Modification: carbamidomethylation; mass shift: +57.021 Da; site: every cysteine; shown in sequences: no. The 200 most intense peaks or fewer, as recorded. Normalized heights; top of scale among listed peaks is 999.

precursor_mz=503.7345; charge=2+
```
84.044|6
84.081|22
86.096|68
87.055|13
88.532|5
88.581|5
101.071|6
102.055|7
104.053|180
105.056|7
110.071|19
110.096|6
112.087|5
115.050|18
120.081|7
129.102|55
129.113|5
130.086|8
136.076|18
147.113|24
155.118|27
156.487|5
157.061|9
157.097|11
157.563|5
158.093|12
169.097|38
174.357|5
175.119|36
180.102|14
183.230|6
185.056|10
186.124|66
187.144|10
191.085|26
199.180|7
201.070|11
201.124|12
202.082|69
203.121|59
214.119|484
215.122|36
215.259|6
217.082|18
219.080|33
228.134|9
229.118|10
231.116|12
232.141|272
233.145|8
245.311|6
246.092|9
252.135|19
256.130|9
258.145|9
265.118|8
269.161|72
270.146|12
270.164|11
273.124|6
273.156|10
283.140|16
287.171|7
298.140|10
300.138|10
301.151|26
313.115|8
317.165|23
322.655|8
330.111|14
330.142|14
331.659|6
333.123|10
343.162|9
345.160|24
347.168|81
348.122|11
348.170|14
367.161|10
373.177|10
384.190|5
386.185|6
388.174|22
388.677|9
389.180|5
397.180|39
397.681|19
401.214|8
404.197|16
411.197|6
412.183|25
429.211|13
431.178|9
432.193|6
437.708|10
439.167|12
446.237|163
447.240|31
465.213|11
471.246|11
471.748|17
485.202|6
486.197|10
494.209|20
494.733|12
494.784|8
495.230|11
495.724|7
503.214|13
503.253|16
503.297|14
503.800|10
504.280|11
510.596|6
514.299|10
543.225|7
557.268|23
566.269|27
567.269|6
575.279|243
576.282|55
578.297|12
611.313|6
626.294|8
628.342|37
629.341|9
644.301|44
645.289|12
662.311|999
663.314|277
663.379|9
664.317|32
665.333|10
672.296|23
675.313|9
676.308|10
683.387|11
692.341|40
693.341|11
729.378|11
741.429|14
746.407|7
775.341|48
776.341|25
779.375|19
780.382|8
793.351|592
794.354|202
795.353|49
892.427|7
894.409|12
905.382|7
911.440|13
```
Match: GGVMSEVDGR (near certain, 99%)
Calculated monoisotopic mass: 1005.4549 Da
Mass error: -0.5 ppm
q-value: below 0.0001
Neutral mass: 1005.454 Da
Residues whose order the peaks leave open: none
Explained peaks:
y1 175.119
y2 232.141
y3 347.168
y4 446.237
y5 575.279
y6 662.311
y6^2 331.659
y7 793.351
y7^2 397.180
y8 892.427
b2 115.050
b3 214.119
b4 345.160
b5 432.193
y1-NH3 158.093
y3-NH3 330.142
y4-NH3 429.211
y5-H2O 557.268
y6-H2O 644.301
y6-NH3 645.289
y6-H2O^2 322.655
y7-H2O^2 388.174
y8-H2O^2 437.708
b6-H2O 543.225
a2 87.055
a3 186.124
a4 317.165
a5 404.197
precursor-H2O^2 494.733
internal-GV-CO 129.102
internal-GV 157.097
internal-MS-CO 191.085
internal-MS-H2O 201.070
internal-EV-CO 201.124
internal-VM-CO 203.121
internal-SE 217.082
internal-MS 219.080
internal-EV 229.118
internal-VM 231.116
internal-MSE-H2O 330.111
internal-MSE 348.122
internal-SEVD 431.178
immonium E-H2O 84.044
immonium E 102.055
immonium M 104.053
immonium R-NH3 112.087
immonium R 129.113
immonium M isotope 105.056
b3 isotope 215.122
y2 isotope 233.145
y3 isotope 348.170
y7-H2O^2 isotope 388.677
y7-H2O^2 2nd isotope 389.180
y7^2 isotope 397.681
y4 isotope 447.240
precursor-H2O^2 isotope 495.230
y5 isotope 576.282
y6 isotope 663.314
y6 2nd isotope 664.317
y7 isotope 794.354
y7 2nd isotope 795.353

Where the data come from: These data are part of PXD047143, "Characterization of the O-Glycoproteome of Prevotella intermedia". The analysed material came from Prevotella intermedia ATCC 25611 = DSM 20706. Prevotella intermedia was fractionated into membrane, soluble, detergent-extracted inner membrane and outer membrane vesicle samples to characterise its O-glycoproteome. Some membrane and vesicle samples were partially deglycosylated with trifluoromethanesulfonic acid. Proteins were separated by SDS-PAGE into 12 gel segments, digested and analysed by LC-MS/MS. Experimental condition: strain: ATCC 25611. The protein sample was treated with trypsin for digestion. Data acquired on Orbitrap Fusion Lumos.